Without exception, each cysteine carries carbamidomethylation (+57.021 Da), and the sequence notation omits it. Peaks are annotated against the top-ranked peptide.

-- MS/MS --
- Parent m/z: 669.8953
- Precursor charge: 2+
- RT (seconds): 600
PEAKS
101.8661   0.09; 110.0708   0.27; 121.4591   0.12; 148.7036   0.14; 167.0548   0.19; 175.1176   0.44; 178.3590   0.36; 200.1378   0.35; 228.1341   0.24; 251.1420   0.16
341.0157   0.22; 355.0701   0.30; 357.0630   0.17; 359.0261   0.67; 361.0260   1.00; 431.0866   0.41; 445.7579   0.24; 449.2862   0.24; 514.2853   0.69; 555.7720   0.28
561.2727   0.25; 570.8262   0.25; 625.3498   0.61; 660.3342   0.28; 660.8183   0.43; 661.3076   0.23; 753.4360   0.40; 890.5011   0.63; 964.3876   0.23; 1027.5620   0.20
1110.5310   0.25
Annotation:
175.1176 y1 +R
625.3498 y6
753.4360 y7 +K
890.5011 y8 +H
445.7579 y8 2+
1027.5620 y9 +H
514.2853 y9 2+
570.8262 y10 2+ +I
449.2862 b4
110.0708 imm H
Interpretation: VVIHHKGGKAHR
Estimated confidence: 99%
Molecular formula: C59H99N23O13 | Calculated monoisotopic mass: 1337.7793 Da | Matched intensity: 38% | Protein match: Semenogelin-1 (SEMG1, P04279) | Taxon: Homo sapiens | Residues whose order the peaks leave open: G7-H11

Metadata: The specimen is from Homo sapiens. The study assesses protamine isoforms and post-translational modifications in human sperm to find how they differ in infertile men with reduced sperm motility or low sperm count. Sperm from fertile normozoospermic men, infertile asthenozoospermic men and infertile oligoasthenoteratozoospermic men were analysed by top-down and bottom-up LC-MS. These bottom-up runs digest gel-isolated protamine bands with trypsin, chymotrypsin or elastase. The sample: material: sperm; extract: acid-extracted protamines, gel bands of protamine 1 and 2. The proteins had been digested by trypsin. The measurements were made on Orbitrap Fusion Lumos.